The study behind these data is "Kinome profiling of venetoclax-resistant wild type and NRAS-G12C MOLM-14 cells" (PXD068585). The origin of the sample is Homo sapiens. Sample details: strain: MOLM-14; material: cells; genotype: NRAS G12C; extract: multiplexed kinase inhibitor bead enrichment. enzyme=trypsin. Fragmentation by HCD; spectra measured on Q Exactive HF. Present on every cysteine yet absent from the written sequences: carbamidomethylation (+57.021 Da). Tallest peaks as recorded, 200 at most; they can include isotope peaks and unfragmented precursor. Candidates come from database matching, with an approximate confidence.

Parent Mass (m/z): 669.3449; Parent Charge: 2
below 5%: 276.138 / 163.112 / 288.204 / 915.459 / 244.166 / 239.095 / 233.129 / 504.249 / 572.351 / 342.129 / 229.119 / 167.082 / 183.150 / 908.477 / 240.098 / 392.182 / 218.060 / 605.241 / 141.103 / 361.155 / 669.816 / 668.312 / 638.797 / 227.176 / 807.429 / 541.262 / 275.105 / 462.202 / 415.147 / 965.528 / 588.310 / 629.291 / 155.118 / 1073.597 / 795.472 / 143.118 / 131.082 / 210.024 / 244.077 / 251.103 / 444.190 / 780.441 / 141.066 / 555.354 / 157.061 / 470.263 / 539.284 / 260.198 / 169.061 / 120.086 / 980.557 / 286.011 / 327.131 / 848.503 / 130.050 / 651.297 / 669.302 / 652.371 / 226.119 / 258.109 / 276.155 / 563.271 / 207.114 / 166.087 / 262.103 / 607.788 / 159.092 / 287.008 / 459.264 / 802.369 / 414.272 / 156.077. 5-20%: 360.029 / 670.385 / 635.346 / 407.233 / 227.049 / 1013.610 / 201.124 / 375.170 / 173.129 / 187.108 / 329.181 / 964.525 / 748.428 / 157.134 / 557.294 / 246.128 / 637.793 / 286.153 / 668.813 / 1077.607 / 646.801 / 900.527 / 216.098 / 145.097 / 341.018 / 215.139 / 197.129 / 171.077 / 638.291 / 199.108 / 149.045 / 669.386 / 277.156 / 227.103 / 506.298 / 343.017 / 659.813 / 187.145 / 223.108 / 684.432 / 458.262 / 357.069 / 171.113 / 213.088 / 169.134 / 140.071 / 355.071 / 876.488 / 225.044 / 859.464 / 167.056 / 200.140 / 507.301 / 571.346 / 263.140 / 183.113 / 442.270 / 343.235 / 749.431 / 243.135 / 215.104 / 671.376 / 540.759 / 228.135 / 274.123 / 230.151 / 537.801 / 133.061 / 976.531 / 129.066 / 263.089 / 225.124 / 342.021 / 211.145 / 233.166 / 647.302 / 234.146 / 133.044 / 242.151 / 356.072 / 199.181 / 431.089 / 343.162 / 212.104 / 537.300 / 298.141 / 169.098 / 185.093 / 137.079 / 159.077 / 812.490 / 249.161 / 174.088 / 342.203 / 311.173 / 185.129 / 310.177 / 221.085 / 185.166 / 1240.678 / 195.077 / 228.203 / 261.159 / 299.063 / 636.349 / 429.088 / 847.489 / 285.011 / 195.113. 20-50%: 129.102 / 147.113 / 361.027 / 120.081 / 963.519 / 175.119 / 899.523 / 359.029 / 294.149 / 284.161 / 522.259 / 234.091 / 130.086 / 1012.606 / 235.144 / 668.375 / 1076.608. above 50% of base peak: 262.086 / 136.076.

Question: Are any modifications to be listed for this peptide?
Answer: Yes; oxidation on M10.

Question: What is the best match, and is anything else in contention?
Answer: TCLSQLLDIM[Oxidation]K (almost certain, 99%)

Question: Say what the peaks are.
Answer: 262.09 b2, 129.10 y1-H2O, 147.11 y1, 963.52 y8, 899.52 y8-CH4SO, 294.15 y2, 522.26 y4, 234.09 a2, 130.09 y1-NH3, 1012.61 y9-CH4SO, 1076.61 y9, 635.35 y5, 407.23 y3, 1013.61 y9-CH4SO 13C, 375.17 b3, 329.18 internal LSQ, 964.53 y8 13C, 748.43 y6, 1077.61 y9 13C, 900.53 y8-CH4SO 13C, 684.43 y6-CH4SO, 458.26 y4-CH4SO, 876.49 y7, 859.46 y7-NH3, 571.35 y5-CH4SO, 343.24 y3-CH4SO, 749.43 y6 13C, 230.15 y2-CH4SO, 263.09 b2 13C, 133.04 immonium C(cam), 812.49 y7-CH4SO, 342.20 internal LLD, 311.17 internal LSQ-H2O, 636.35 y5 13C, 276.14 y2-H2O, 504.25 y4-H2O, 572.35 y5-CH4SO 13C, 361.16 internal CLS, 462.20 b4, 965.53 y8 13C2, 244.08 b2-H2O, 444.19 b4-H2O, 470.26 internal QLLD, 459.26 y4-CH4SO 13C

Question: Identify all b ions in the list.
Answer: b2, b3 and b4.

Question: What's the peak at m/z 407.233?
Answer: m/z 407.233: y3, the last 3 residues (IMK), charge 1+.

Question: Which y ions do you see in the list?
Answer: y1, y2, y3, y4, y5, y6, y7, y8 and y9.

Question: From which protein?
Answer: Cyclin-H (CCNH, P51946), residues 243 to 253.